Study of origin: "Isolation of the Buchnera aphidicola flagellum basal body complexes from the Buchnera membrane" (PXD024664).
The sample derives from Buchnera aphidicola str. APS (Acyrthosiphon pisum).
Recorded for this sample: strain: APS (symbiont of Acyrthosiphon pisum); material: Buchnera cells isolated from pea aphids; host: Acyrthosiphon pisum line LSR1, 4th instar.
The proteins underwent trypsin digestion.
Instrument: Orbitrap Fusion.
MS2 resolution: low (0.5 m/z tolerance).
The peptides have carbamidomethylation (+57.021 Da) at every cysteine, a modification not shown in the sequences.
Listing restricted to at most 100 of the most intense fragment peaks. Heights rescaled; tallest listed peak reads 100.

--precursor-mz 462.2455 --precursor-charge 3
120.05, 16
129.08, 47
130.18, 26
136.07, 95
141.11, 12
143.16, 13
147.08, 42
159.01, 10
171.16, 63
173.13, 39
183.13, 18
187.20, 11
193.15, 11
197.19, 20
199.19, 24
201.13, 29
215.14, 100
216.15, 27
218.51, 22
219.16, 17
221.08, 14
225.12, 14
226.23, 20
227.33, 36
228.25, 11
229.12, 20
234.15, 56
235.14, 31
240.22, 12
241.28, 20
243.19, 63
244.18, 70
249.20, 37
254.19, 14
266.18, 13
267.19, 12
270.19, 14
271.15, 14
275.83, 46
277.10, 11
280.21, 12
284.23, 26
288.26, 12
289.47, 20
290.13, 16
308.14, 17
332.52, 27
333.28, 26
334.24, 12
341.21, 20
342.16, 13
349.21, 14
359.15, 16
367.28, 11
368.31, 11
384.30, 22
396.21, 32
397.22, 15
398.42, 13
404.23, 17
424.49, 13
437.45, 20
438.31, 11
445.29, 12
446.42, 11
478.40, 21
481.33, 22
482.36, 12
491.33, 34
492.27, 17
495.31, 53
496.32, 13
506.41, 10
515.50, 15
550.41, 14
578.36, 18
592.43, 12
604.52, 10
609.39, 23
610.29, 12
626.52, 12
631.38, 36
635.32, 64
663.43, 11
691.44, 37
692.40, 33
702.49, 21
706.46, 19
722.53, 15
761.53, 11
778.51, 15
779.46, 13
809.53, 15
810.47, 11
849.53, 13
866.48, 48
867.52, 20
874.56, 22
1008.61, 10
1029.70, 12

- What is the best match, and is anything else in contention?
  - LELYGSINPNHK (0.99)

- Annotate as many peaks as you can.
  129.08 → y1-H2O
136.07 → imm(Y)
147.08 → y1
215.14 → a2
225.12 → b2-H2O
243.19 → b2
284.23 → y2
332.52 → b6++
495.31 → y4
496.32 → y4 isotope
515.50 → y9++
609.39 → y5
610.29 → y5 isotope
663.43 → b6
722.53 → y6
809.53 → y7
866.48 → y8
867.52 → y8 isotope

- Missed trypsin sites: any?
  No.

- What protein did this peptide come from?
  Porin-like protein BU359 (BU359, P57440), residues 34 to 45.

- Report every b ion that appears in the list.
  b2 and b6.